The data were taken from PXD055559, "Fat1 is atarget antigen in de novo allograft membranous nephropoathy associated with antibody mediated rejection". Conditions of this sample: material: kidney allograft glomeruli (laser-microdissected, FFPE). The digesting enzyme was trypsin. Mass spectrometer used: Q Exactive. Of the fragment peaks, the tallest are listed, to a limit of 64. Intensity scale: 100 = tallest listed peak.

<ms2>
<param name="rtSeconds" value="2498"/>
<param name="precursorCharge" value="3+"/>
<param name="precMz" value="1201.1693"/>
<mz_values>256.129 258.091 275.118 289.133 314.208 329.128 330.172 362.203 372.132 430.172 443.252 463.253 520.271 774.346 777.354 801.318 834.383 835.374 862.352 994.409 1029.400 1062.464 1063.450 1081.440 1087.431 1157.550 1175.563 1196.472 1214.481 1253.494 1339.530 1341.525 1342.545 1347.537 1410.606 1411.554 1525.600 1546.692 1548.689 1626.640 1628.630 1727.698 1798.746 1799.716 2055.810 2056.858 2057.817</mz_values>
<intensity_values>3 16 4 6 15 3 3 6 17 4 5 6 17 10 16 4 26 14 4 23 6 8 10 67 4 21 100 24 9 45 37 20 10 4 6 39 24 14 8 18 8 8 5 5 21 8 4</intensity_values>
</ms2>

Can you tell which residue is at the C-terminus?
Lysine (K).

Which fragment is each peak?
362.20: y3
463.25: y4
520.27: y5
777.35: y7
834.38: y8
994.41: y9
1081.44: y10
1196.47: y11
1253.49: y12
1411.55: y14
1525.60: y15
1626.64: y16
1727.70: y17
1798.75: y18
2055.81: y20
314.21: b3
443.25: b4
774.35: b7
1062.46: b9
1175.56: b10
1546.69: b13
1063.45: y10-H2O
1157.55: b10-H2O
258.09: PC[Carbamidomethyl] internal
289.13: C[Carbamidomethyl]K internal
329.13: PC[Carbamidomethyl]A internal
372.13: PC[Carbamidomethyl]N internal

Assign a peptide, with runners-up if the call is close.
SLLESEDC[Carbamidomethyl]KLPC[Carbamidomethyl]NPC[Carbamidomethyl]ATTNASGN[Deamidated]SC[Carbamidomethyl]GPC[Carbamidomethyl]GTSQK
Estimated probability: 0.85
Competing matches: SLLESEDC[Carbamidomethyl]KLPC[Carbamidomethyl]NPC[Carbamidomethyl]ATTN[Deamidated]ASGNSC[Carbamidomethyl]GPC[Carbamidomethyl]GTSQK (0.10)
Same sequence; the site is what is uncertain.